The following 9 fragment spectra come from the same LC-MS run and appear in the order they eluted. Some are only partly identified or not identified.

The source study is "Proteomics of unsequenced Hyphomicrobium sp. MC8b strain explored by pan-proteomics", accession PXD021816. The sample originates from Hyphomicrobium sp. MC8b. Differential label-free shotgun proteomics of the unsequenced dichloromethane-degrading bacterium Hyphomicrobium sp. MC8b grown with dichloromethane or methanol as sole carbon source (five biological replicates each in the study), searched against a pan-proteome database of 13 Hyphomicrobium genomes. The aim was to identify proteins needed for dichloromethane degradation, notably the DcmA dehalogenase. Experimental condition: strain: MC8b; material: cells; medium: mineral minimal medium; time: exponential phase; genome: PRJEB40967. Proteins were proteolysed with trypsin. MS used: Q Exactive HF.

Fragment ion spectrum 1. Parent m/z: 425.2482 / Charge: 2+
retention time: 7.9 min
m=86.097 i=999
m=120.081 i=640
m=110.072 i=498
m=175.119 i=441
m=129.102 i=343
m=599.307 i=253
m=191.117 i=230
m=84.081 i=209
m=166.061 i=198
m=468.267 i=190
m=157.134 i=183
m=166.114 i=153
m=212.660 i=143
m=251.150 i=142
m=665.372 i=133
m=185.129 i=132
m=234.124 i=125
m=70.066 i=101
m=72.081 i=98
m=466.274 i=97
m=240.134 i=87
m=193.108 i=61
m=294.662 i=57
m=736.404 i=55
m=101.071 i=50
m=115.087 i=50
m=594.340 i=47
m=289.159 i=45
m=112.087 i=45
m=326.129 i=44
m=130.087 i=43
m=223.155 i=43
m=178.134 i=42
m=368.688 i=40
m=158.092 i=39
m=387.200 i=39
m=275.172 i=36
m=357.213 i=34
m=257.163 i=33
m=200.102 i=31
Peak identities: {"y(1) +R": 175.119, "y(3) +YK": 466.274, "y(4) +Q": 594.340, "y(5) +A": 665.372, "y(6) +A": 736.404, "b(2) +IA": 185.129, "y(1)-NH3": 158.092, "y(4)-NH3^2": 289.159, "a(2)": 157.134, "imm K-NH3": 84.081, "imm L/I": 86.097, "imm Q": 101.071, "imm R-NH3": 112.087}
Best match: IAAQYKR
Probability correct: 0.80
Neutral mass: 848.482 Da

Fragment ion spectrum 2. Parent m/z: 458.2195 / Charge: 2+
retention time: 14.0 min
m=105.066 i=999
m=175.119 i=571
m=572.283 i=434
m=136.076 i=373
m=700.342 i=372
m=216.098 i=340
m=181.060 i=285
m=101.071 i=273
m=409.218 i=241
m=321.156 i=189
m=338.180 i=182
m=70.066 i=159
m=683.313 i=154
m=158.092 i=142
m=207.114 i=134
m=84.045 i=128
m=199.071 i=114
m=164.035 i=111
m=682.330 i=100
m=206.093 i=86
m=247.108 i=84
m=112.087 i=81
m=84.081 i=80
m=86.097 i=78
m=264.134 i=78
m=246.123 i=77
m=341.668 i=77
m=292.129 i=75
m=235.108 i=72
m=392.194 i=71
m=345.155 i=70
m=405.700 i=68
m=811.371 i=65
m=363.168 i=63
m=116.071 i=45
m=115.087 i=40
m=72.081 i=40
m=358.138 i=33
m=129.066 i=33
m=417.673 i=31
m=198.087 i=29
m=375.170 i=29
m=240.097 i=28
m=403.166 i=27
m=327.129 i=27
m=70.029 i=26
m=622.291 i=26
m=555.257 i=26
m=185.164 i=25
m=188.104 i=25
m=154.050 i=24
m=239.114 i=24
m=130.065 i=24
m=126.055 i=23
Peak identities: {"y(1) +R": 175.119, "y(2) +Y": 338.180, "y(3) +A": 409.218, "y(4) +Y": 572.283, "y(5) +Q": 700.342, "b(2) +SQ": 216.098, "y(1)-NH3": 158.092, "y(2)-NH3": 321.156, "y(3)-NH3": 392.194, "y(4)-NH3": 555.257, "y(5)-NH3": 683.313, "y(6)-NH3": 811.371, "b(2)-H2O": 198.087, "b(2)-NH3": 199.071, "b(3)-NH3": 327.129, "a(2)": 188.104, "internal YA-CO": 207.114, "internal YA": 235.108, "internal QY-CO": 264.134, "internal QY": 292.129, "internal QYA": 363.168, "imm Q-NH3": 84.045, "imm Q": 101.071, "imm R-NH3": 112.087, "imm Y": 136.076}
Best match: SQQYAYR
Probability correct: 0.95
Modified residues: none
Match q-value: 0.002
Neutral mass: 914.424 Da

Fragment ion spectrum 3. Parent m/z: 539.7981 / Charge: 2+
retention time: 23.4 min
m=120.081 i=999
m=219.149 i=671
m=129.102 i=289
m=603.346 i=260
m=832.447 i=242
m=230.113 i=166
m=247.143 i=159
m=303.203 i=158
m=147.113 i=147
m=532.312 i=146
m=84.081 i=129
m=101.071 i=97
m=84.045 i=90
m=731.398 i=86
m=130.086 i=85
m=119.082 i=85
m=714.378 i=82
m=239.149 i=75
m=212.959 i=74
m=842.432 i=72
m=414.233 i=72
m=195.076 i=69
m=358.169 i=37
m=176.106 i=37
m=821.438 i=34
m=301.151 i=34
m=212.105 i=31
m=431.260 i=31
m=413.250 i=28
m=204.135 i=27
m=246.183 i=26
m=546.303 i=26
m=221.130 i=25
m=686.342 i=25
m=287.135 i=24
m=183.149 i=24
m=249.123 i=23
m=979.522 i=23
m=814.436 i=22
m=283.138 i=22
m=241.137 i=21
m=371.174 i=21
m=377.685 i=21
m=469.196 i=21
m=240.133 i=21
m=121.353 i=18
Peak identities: none made
Best match: no peptide assigned
Neutral mass: 1077.582 Da

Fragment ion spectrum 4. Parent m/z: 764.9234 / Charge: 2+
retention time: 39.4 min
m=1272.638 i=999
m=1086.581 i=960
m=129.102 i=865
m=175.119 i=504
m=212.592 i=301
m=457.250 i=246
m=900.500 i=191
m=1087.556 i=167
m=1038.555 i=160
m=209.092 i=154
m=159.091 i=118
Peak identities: {"y(1) +R": 175.119, "y(7)": 900.500, "y(9) +GE": 1086.581, "y(10) +W": 1272.638, "y(3)-NH3": 457.250, "b(9)-NH3": 1038.555, "imm W": 159.091}
Best match: KKWGEAQVQIWR
Probability correct: 0.90
Modified residues: none
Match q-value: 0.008
Neutral mass: 1527.832 Da

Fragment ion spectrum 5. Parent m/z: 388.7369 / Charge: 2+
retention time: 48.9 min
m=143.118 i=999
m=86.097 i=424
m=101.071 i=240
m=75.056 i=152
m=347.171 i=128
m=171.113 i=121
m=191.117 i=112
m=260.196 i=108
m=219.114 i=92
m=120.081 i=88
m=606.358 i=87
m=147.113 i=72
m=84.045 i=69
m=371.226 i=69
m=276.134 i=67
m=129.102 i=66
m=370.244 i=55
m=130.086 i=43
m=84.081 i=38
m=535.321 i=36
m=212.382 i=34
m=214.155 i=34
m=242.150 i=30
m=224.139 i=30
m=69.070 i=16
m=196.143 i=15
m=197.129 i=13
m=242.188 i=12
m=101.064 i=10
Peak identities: {"y(1) +K": 147.113, "y(2) +L": 260.196, "y(4) +FQ": 535.321, "y(5) +A": 606.358, "b(2) +GI": 171.113, "b(3) +A": 242.150, "y(1)-H2O": 129.102, "y(1)-NH3": 130.086, "y(2)-H2O": 242.188, "y(3)-H2O": 370.244, "y(3)-NH3": 371.226, "b(3)-H2O": 224.139, "a(2)": 143.118, "a(3)": 214.155, "internal AF-CO": 191.117, "internal AF": 219.114, "internal FQ": 276.134, "internal AFQ": 347.171, "imm Q-NH3": 84.045, "imm K-NH3": 84.081, "imm L/I": 86.097, "imm Q": 101.071, "imm F": 120.081}
Best match: GIAFQLK
Probability correct: 0.60
Neutral mass: 775.459 Da

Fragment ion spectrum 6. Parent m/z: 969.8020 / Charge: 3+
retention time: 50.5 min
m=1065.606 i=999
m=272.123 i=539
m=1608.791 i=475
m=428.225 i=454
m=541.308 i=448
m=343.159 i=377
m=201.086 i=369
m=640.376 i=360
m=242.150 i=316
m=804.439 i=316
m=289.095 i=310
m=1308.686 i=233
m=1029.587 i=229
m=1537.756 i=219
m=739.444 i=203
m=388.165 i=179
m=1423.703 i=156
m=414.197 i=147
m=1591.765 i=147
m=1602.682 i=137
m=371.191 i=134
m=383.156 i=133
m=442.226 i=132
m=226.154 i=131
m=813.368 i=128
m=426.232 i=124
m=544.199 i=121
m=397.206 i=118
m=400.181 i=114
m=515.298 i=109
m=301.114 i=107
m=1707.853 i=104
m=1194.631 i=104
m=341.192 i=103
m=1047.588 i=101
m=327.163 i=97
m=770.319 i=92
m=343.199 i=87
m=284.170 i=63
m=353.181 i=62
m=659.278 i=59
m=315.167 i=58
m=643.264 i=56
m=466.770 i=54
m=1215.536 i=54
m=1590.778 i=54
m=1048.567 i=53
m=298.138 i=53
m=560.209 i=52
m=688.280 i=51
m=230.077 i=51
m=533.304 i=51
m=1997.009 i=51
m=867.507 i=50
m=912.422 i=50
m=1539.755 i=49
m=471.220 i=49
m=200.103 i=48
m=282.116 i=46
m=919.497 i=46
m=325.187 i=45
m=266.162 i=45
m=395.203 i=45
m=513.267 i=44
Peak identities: {"y(2) +HK": 284.170, "y(3) +G": 341.192, "y(4) +S": 428.225, "y(5) +L": 541.308, "y(6) +V": 640.376, "y(7) +V": 739.444, "y(8) +Q": 867.507, "y(10) +PT": 1065.606, "y(10)^2": 533.304, "y(11) +E": 1194.631, "y(12) +N": 1308.686, "y(13) +D": 1423.703, "y(14) +N": 1537.756, "y(15) +A": 1608.791, "y(16) +V": 1707.853, "b(3) +VAA": 242.150, "b(4) +E": 371.191, "b(5) +A": 442.226, "b(6) +A": 513.267, "b(9) +QGD": 813.368, "y(2)-H2O": 266.162, "y(10)-H2O": 1047.588, "y(10)-NH3": 1048.567, "y(15)-H2O": 1590.778, "y(15)-NH3": 1591.765, "b(4)-H2O": 353.181, "a(4)": 343.199, "internal AQ": 200.103, "internal AE": 201.086, "internal ND": 230.077, "internal AAE": 272.123, "internal C[+57.0215]Q": 289.095, "internal QGD": 301.114, "internal PTQ": 327.163, "internal AAEA": 343.159, "internal VC[+57.0215]Q": 388.165, "internal LSGH": 395.203, "internal EAAQ": 400.181, "internal PTQV": 426.232}
Best match: VAAEAAQGDVC[+57.0215]QVANDNEPTQVVLSGHK
Probability correct: 0.99
Modified residues: carbamidomethylation on C11
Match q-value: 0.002
Neutral mass: 2906.384 Da

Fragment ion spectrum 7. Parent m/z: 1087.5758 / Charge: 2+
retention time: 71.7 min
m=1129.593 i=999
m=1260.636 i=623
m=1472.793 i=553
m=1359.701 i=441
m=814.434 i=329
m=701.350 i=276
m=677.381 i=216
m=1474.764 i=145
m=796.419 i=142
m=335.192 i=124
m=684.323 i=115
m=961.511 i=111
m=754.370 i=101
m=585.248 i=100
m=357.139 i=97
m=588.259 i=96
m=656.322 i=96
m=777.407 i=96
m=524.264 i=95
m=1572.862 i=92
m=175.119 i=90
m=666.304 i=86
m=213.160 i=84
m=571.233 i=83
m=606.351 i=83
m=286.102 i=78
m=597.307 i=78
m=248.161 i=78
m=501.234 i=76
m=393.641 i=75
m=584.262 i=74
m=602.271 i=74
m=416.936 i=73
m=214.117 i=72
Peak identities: none made
Best match: unassigned
Neutral mass: 2173.137 Da

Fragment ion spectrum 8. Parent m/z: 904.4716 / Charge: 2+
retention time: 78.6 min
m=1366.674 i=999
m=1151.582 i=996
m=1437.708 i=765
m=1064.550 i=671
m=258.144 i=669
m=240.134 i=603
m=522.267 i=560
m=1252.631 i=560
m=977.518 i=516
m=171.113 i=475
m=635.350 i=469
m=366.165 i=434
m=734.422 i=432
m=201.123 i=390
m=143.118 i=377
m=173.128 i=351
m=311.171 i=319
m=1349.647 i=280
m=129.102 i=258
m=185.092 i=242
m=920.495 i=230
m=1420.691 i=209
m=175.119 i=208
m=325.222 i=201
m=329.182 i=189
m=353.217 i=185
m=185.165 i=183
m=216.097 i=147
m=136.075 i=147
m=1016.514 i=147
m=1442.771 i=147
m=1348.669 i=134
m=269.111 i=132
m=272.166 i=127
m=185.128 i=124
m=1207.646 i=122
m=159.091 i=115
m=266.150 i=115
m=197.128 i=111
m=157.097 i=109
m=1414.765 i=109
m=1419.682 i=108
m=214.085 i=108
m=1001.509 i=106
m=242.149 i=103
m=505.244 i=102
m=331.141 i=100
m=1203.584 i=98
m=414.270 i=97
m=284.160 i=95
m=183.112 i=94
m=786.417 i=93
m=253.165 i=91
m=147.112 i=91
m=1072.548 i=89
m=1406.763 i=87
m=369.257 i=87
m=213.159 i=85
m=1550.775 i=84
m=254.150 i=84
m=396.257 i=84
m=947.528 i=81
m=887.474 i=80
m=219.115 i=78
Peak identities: none made
Best match: no peptide assigned
Neutral mass: 1806.929 Da

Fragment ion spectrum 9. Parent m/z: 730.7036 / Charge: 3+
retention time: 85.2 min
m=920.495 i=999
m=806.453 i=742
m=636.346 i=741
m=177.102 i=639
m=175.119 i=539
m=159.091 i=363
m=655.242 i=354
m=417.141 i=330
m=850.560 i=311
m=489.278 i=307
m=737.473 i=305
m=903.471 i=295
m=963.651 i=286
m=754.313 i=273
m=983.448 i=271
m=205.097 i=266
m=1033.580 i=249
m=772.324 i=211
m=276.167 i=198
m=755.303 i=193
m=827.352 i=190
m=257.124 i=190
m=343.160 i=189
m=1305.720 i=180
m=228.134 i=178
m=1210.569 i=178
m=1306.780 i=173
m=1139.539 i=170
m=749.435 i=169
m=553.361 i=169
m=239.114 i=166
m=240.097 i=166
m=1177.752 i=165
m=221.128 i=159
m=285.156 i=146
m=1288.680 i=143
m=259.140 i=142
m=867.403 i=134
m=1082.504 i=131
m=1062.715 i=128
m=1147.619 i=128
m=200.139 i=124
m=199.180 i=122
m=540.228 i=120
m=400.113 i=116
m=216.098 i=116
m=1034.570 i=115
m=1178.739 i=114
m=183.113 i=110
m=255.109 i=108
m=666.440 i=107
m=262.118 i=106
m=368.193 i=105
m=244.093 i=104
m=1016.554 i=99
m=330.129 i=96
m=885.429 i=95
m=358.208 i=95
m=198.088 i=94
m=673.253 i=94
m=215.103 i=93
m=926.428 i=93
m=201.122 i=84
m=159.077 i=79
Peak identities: none made
Best match: not identified
Neutral mass: 2189.089 Da